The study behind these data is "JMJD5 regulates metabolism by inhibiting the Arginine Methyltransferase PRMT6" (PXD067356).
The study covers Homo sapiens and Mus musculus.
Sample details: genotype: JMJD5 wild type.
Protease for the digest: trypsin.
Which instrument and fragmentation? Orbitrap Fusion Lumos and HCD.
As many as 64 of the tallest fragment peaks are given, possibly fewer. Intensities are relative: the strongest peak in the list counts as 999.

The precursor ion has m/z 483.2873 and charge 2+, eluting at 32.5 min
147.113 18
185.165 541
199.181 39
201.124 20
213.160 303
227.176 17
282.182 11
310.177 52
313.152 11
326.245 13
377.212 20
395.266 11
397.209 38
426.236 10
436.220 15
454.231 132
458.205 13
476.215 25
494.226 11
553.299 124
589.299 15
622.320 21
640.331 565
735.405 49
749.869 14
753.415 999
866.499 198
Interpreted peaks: 147.113: y1; 185.165: a2; 199.181: internal LI-CO; 201.124: internal IS; 213.160: b2; 227.176: internal LI; 310.177: y2; 326.245: b3; 377.212: y7²⁺; 395.266: b4-H2O; 397.209: y3; 436.220: y4-H2O; 454.231: y4; 553.299: y5; 622.320: y6-H2O; 640.331: y6; 735.405: y7-H2O; 753.415: y7; 866.499: y8
Call: VLISVGSYK (almost certain)
Molecular formula: C45H76N10O13; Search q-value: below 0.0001; Neutral mass: 964.560 Da; Order not fixed by the main ion series: none